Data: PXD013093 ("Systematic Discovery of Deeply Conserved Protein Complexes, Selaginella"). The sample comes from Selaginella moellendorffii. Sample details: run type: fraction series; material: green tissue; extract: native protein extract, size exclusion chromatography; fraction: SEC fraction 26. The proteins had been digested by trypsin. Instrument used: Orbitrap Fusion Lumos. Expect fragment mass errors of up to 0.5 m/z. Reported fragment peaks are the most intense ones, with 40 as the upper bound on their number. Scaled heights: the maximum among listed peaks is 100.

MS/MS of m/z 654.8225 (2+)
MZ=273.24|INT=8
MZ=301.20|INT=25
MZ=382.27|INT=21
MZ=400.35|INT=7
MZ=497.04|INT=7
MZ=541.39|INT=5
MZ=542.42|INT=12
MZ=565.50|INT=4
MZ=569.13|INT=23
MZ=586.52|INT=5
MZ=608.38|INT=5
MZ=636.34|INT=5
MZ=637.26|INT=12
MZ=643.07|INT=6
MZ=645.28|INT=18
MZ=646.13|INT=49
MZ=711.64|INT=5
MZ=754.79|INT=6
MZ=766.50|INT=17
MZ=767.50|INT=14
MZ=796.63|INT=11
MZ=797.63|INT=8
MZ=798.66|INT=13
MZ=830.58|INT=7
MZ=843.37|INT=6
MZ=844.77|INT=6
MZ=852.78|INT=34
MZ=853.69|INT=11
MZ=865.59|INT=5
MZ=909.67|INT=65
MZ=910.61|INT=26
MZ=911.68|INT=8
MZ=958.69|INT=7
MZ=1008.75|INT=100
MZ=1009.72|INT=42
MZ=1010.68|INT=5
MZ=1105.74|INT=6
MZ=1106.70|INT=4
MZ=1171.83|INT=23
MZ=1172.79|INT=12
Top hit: HYVGPFEQFGK
Posterior probability: 99%
Could also be: none found
Bond coverage: 8 of 10; Protein match: PRISE-like Rossmann-fold domain-containing protein (SELMODRAFT_448625, D8T8P9); Protein's organism: Selaginella moellendorffii; Neutral mass: 1307.630 Da; Stretches of unproven order: P5-F6, G10-K11
Peak assignments: 273.24 a2; 301.20 b2; 382.27 b3-H2O; 400.35 b3; 586.52 y10^2+; 608.38 y5; 646.13 p-H2O^2+; 830.58 b7; 852.78 y7; 853.69 y7 M+1; 909.67 y8; 910.61 y8 M+1; 958.69 b8; 1008.75 y9; 1009.72 y9 M+1; 1105.74 b9; 1106.70 b9 M+1; 1171.83 y10; 1172.79 y10 M+1